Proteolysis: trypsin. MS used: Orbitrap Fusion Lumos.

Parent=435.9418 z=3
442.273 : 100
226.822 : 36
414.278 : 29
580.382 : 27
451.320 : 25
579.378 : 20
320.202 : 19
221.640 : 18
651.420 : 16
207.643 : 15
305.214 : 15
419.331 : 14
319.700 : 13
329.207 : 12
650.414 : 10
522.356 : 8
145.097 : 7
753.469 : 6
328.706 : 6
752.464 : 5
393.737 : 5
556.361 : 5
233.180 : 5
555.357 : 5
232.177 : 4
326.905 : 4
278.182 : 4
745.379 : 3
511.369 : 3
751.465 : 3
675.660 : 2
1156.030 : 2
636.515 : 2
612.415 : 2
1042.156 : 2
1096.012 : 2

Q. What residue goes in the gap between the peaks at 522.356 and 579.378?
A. With a residue mass of 57.021, glycine (G) matches the gap of 57.022.

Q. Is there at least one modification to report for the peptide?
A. Modified: yes (a TMTpro tag on the N-terminus and a TMTpro tag on K7).

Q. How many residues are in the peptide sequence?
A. Residues: 7.

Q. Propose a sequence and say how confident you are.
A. [TMTpro]-HITAGAK[TMTpro]
Confidence in the match: confident

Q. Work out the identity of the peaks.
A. b1²⁺ at 221.640; b2²⁺ at 278.182; tag ion at 305.214; b3-H2O²⁺ at 319.700; b3²⁺ at 328.706; a1 at 414.278; b1 at 442.273; y1 at 451.320; y2 at 522.356; b2 at 555.357; y3 at 579.378; y4 at 650.414; y5 at 751.465

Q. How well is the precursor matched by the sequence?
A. Using the theoretical m/z of 435.9427, one obtains an error of -2.0 ppm.

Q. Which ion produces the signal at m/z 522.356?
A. What appears at m/z 522.356 is y2, namely the last 2 residues (AK), charge 1+.

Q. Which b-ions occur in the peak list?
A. b1, b2 and b3.